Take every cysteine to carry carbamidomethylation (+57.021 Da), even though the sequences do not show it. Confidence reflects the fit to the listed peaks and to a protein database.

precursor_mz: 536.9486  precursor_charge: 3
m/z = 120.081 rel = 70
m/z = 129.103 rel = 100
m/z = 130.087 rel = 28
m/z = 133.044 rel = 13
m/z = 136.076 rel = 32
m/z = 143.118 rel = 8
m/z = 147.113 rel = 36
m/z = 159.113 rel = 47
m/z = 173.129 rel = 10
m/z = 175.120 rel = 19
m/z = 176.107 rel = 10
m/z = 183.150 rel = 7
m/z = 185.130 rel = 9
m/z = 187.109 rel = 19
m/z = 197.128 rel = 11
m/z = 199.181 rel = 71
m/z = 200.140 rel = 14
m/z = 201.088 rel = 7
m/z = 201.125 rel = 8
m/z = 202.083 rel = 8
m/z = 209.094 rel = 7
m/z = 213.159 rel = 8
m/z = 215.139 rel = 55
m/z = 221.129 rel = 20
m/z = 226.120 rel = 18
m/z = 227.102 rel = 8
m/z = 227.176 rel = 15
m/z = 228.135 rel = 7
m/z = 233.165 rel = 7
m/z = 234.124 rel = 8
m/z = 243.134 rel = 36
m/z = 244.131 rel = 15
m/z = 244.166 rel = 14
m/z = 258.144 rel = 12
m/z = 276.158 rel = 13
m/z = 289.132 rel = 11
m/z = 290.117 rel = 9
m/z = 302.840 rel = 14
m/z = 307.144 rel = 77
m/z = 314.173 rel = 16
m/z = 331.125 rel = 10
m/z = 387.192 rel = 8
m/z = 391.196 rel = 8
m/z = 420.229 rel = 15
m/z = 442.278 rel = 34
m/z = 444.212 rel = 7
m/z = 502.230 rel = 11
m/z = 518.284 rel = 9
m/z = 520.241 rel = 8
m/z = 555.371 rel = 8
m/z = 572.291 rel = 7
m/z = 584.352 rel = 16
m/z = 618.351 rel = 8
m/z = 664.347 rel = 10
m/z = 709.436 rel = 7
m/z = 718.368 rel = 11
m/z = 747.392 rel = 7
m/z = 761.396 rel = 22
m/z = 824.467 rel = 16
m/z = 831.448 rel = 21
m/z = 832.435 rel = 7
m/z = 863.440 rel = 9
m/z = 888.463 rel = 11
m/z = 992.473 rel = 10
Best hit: LIFDKENSELICK
Reliability: 0.99
Elemental formula: C71H117N17O23S | Theoretical neutral mass: 1607.8229 Da | Share of listed intensity explained: 42% | Backbone bonds with an ion: 5 of 12 | Protein match: UPF0434 protein PMI0721 (PMI0721, B4ET33) | Location: 18-30 | Species: Proteus mirabilis | Residues the ladder does not order: F3-K5, E6-L10
What each peak is:
  147.113 y1 +K
  307.144 y2 +C
  420.229 y3 +I
  992.473 y8
  227.176 b2 +LI
  129.103 y1-H2O
  130.087 y1-NH3
  289.132 y2-H2O
  290.117 y2-NH3
  199.181 a2
  331.125 ENS internal
  391.196 FDK internal
  444.212 NSEL internal
  520.241 FDKE internal
  120.081 Imm-F
  133.044 Imm-C(cam)

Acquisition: The study covers Candida albicans and Proteus mirabilis HI4320. Sample details: strain: HI4320; medium: KBM cell culture medium; treatment: none (unconditioned medium); time: 5 h. Digestion enzyme: trypsin. Measurements were performed with Q Exactive HF as the instrument.